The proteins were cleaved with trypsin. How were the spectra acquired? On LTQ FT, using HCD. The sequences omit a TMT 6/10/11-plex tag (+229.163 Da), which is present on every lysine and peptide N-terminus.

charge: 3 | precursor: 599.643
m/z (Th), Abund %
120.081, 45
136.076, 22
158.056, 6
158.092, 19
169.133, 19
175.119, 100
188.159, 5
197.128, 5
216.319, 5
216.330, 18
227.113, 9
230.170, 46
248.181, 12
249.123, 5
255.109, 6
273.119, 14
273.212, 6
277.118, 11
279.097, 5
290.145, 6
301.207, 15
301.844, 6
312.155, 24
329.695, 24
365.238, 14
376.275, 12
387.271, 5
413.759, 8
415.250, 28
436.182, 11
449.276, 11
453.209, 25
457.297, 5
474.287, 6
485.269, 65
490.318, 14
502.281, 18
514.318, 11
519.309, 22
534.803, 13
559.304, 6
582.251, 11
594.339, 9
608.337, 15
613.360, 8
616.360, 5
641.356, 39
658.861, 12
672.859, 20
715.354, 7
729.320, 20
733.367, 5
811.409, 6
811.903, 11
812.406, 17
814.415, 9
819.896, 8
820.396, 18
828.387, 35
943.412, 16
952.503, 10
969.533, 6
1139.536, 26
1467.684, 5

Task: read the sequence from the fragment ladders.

Precursor m/z 599.643 at 3+ works out to 1795.907 Da neutral mass.

y ladder as read from the C-terminus, with water plus a proton (19.018) as the base:
y1 175.119: +156.101 = R
y2 290.145: +115.026 = tentatively D
y3 453.209: +163.064 = Y
y4 582.251: +129.042 = E
y5 729.320: +147.069 = F
y6 828.387: +99.067 = V
y7 943.412: +115.025 = D
y9 1139.536: +196.124 = possibly P + V
End of the y ladder to MH+: 657.38 = a stretch of undetermined residues

b ions: N-terminus first, starting mass one proton (1.007):
b1 301.207: +300.200 = A with the terminal +229.16
b2 415.250: +114.043 = N
b3 502.281: +87.031 = S
b? 969.533: +467.252 = a stretch of undetermined residues

From b 502.281, y 1139.536 and the neutral mass: 156.10 = R

These singly charged ions give only part of the sequence: ANSR<gap 196.124>DVFEY<gap 115.026>R.

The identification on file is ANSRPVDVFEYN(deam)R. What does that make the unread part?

196.124 Da is PV, whose residues add up to 196.121.
115.026 Da is N(deam), whose residues add up to 115.027.
Its calculated mass is 1795.906 Da, and the precursor gives 1795.907.

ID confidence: 99%
Matched peaks: 120.08 (immonium F), 136.08 (immonium Y), 158.09 (y1-NH3+), 169.13 (int(PV-CO)), 175.12 (y1+), 197.13 (int(PV)), 230.17 (whole tag), 249.12 (int(FE-CO)), 273.12 (y2-NH3+), 273.21 (a1+), 277.12 (int(FE)), 279.10 (int(YN(deam))), 290.15 (y2+), 301.21 (b1+), 312.16 (int(PVD)), 329.70 (b4++), 415.25 (b2+), 436.18 (y3-NH3+), 453.21 (y3+), 474.29 (a3+), 485.27 (b7++), 502.28 (b3+), 534.80 (b8++), 582.25 (y4+), 608.34 (b9++), 641.36 (b4-NH3+), 672.86 (b10++), 729.32 (y5+), 811.90 (b12++), 812.41 (b12++ 13C), 828.39 (y6+), 943.41 (y7+), 952.50 (b7-NH3+), 969.53 (b7+), 1139.54 (y9+)